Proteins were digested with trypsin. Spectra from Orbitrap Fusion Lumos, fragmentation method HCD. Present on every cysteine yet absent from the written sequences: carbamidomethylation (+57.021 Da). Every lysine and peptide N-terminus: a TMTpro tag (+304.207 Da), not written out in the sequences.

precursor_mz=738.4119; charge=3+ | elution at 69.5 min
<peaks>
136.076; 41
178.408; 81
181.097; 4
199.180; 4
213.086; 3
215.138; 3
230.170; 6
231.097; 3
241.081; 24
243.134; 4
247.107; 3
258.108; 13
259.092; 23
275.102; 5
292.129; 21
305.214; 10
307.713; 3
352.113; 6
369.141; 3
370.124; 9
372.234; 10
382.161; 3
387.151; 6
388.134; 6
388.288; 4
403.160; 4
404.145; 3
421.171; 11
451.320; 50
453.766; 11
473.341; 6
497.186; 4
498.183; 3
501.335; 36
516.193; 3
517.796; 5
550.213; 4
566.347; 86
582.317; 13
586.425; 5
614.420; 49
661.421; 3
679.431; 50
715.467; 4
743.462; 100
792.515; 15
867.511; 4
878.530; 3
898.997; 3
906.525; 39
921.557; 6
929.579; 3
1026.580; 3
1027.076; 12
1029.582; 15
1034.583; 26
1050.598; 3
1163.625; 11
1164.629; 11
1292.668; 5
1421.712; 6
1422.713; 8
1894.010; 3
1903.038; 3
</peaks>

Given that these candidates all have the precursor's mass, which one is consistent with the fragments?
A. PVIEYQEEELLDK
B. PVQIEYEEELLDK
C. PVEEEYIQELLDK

A, namely PVIEYQEEELLDK.

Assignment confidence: very strong
Fragment annotation: 451.32 = y1 | 566.35 = y2 | 679.43 = y3 | 792.52 = y4 | 921.56 = y5 | 1050.60 = y6 | 501.34 = b2 | 614.42 = b3 | 743.46 = b4 | 906.53 = b5 | 1034.58 = b6 | 1163.63 = b7 | 1292.67 = b8 | 1421.71 = b9 | 661.42 = y3-H2O | 473.34 = a2 | 586.43 = a3 | 715.47 = a4 | 878.53 = a5 | 215.14 = IE-CO internal | 231.10 = EE-CO internal | 241.08 = EE-H2O internal | 243.13 = IE internal | 258.11 = QE internal | 259.09 = EE internal | 292.13 = YQ internal | 369.14 = QEE-H2O internal | 370.12 = EEE-H2O internal | 387.15 = QEE internal | 388.13 = EEE internal | 403.16 = EYQ-H2O internal | 421.17 = EYQ internal | 516.19 = QEEE internal | 550.21 = EYQE internal | 136.08 = Imm-Y | 305.21 = intact tag | 1164.63 = b7 13C | 1422.71 = b9 13C